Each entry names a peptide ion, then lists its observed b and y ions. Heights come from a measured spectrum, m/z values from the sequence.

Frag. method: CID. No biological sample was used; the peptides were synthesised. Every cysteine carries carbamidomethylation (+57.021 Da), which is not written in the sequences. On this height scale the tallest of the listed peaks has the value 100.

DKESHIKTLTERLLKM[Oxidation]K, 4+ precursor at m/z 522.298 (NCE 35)
147.11	1	y1
179.11	1	y4^3+
187.09	3	b3^2+
199.76	1	b5^3+
216.81	3	y5^3+
237.45	1	b6^3+
244.13	5	b2
268.17	2	y4^2+
268.84	1	y6^3+
280.15	1	b7^3+
294.15	5	y2
299.14	4	b5^2+
311.86	2	y7^3+
324.71	3	y5^2+
345.54	1	y8^3+
351.53	1	b9^3+
355.68	8	b6^2+
373.17	9	b3
383.23	2	y9^3+
385.21	1	b10^3+
402.76	7	y6^2+
416.92	3	y10^3+
419.72	11	b7^2+
422.24	6	y3
428.23	3	b11^3+
459.61	10	y11^3+
460.20	6	b4
467.28	8	y7^2+
470.25	8	b8^2+
480.26	10	b12^3+
497.31	27	y12^3+
517.80	1	y8^2+
517.95	1	b13^3+
526.79	3	b9^2+
535.33	3	y4
555.65	4	b14^3+
572.01	48	y14^3+
574.35	7	y9^2+
577.31	9	b10^2+
597.26	33	b5
598.35	25	b15^3+
615.02	100	y15^3+
624.87	53	y10^2+
641.84	21	b11^2+
647.36	50	b16^3+
648.41	18	y5
657.72	11	y16^3+
688.92	40	y11^2+
710.35	21	b6
719.89	8	b12^2+
745.46	10	y12^2+
776.43	3	b13^2+
804.51	2	y6
813.99	2	y13^2+
832.97	6	b14^2+
838.44	1	b7
857.51	4	y14^2+
897.02	19	b15^2+
922.03	1	y15^2+
933.55	1	y7
939.49	1	b8
970.54	1	b16^2+
1034.60	1	y8
1052.57	1	b9
1147.69	1	y9
1153.62	1	b10
1248.73	1	y10
1438.76	1	b12

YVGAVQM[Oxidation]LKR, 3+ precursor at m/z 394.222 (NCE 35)
175.12	1	y1
263.14	15	b2
282.17	1	y4^2+
303.21	1	y2
320.16	1	b3
346.20	1	y5^2+
416.30	1	y3
431.25	1	y7^2+
459.76	100	y8^2+
490.27	1	b5
503.77	1	b9^2+
509.30	3	y9^2+
563.33	1	y4
618.32	1	b6
691.39	1	y5

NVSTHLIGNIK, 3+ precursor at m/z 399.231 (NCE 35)
147.11	2	y1
214.12	17	b2
216.13	2	y4^2+
260.20	1	y2
270.13	1	b5^2+
272.68	1	y5^2+
301.15	1	b3
326.67	1	b6^2+
329.22	4	y6^2+
374.24	5	y3
383.22	1	b7^2+
402.20	1	b4
431.26	3	y4
448.27	4	y8^2+
491.79	100	y9^2+
525.29	1	b10^2+
539.26	1	b5
541.32	7	y10^2+
544.35	2	y5
652.34	1	b6
657.43	1	y6
794.49	1	y7
822.45	1	b8

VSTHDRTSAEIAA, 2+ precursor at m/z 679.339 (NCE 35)
274.18	1	y3
288.16	1	b3
348.67	1	b6^2+
399.20	1	b7^2+
403.22	1	y4
425.21	1	b4
442.71	1	b8^2+
467.24	1	y9^2+
474.26	1	y5
478.23	2	b9^2+
535.76	3	y10^2+
540.24	1	b5
542.75	41	b10^2+
561.29	1	y6
599.30	77	b11^2+
629.80	1	y12^2+
634.82	100	b12^2+
662.34	7	y7
696.34	1	b6
797.39	1	b7
818.44	1	y8
884.42	1	b8
933.46	2	y9
955.46	3	b9
1070.52	1	y10
1084.50	6	b10
1171.57	1	y11
1197.59	2	b11

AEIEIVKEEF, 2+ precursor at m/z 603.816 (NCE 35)
201.09	16	b2
295.13	6	y2
314.17	14	b3
326.17	2	y5^2+
382.71	1	y6^2+
392.23	1	b7^2+
424.17	9	y3
443.21	32	b4
447.23	4	y7^2+
456.76	9	b8^2+
503.78	46	y8^2+
521.28	85	b9^2+
552.27	64	y4
556.30	47	b5
568.30	4	y9^2+
651.33	71	y5
655.37	54	b6
764.42	37	y6
783.46	10	b7
893.46	34	y7
912.50	30	b8
1006.55	24	y8
1041.55	100	b9
1135.59	1	y9

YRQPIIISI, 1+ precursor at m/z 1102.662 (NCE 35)
320.17	31	b2
332.22	1	y3
445.30	2	y4
448.23	52	b3
545.28	3	b4
558.39	2	y5
655.44	24	y6
658.37	29	b5
771.45	58	b6
783.50	9	y7
884.54	100	b7
939.60	19	y8
971.57	84	b8

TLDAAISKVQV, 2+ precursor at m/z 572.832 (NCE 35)
215.14	9	b2
246.14	11	y2
330.17	10	b3
337.22	1	y6^2+
345.21	8	y3
400.73	9	b8^2+
401.20	9	b4
408.25	1	y8^2+
450.26	13	b9^2+
465.77	3	y9^2+
472.24	19	b5
473.31	28	y4
514.29	100	b10^2+
560.34	51	y5
585.32	21	b6
672.36	15	b7
673.42	38	y6
744.46	13	y7
800.45	16	b8
815.50	9	y8
899.52	39	b9
930.53	24	y9
1027.58	8	b10

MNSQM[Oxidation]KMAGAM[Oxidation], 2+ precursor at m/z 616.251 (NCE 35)
237.09	13	y2
246.09	28	b2
294.11	28	y3
333.12	6	b3
365.15	17	y4
434.18	9	b7^2+
450.19	4	y8^2+
461.18	27	b4
469.70	7	b8^2+
493.71	25	y9^2+
496.19	11	y5
498.21	5	b9^2+
533.73	72	b10^2+
550.73	32	y10^2+
624.28	4	y6
736.31	3	b6
771.32	46	y7
867.35	9	b7
899.38	16	y8
938.39	48	b8
986.41	45	y9
995.41	26	b9
1066.45	100	b10
1100.45	1	y10